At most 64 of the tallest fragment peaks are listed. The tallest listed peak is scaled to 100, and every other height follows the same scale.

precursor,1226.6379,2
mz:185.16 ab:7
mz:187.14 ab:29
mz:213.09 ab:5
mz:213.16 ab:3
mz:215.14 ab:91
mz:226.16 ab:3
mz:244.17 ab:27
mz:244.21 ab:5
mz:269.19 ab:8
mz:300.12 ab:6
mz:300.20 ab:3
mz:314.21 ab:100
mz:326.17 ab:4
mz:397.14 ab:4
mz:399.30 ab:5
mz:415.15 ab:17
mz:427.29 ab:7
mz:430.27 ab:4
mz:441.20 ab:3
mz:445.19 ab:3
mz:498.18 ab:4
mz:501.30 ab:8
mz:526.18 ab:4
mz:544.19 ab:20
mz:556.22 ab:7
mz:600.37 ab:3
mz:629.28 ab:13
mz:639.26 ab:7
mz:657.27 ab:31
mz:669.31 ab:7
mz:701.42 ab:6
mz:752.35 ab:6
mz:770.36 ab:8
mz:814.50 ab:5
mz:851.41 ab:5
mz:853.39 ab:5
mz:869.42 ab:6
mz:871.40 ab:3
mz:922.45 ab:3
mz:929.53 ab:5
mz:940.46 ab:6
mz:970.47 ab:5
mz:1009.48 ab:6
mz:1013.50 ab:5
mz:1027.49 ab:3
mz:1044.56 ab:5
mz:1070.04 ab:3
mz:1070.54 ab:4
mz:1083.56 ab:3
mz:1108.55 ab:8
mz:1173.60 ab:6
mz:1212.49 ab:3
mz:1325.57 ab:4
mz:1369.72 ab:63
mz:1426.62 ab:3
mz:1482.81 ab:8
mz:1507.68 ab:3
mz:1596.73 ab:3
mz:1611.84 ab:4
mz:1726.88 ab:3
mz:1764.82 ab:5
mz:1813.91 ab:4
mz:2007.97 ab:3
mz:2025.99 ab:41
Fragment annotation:
244.17  y2 +PK
430.27  y4 +SV
501.30  y5 +A
600.37  y6 +V
701.42  y7 +T
814.50  y8 +I
929.53  y9 +D
1044.56  y10 +D
1173.60  y11 +E
1369.72  y13 +PV
1482.81  y14 +L
1611.84  y15 +E
1726.88  y16 +D
1813.91  y17 +S
2025.99  y19 +PD
1013.50  y19 2+
1070.04  y20 2+ +I
215.14  b2 +TL
314.21  b3 +V
427.29  b4 +I
970.47  b9
1083.56  b10 +L
226.16  y2-H2O
2007.97  y19-H2O
187.14  a2
399.30  a4
185.16  LV-CO internal
213.09  PD internal
213.16  LV internal
300.12  PDS internal
326.17  IPD internal
415.15  PDSD internal
441.20  PVED internal
445.19  SDEL internal
544.19  PDSDE internal
556.22  PVEDD internal
657.27  PDSDEL internal
669.31  PVEDDI internal
1070.54  y20 2+ M+1
Ranked matches:
  TLVIPDSDELPVEDDITVASVPK [very high, 99%]
Modified residues: none
Calculated monoisotopic mass: 2451.2632 Da
Error: -0.8 ppm
Explained intensity: 81%
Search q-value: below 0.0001

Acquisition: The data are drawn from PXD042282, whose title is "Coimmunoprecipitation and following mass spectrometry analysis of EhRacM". The sample under study is from Entamoeba histolytica HM-1:IMSS. The protein sample was treated with trypsin for digestion. Acquisition was done on Orbitrap Fusion Lumos.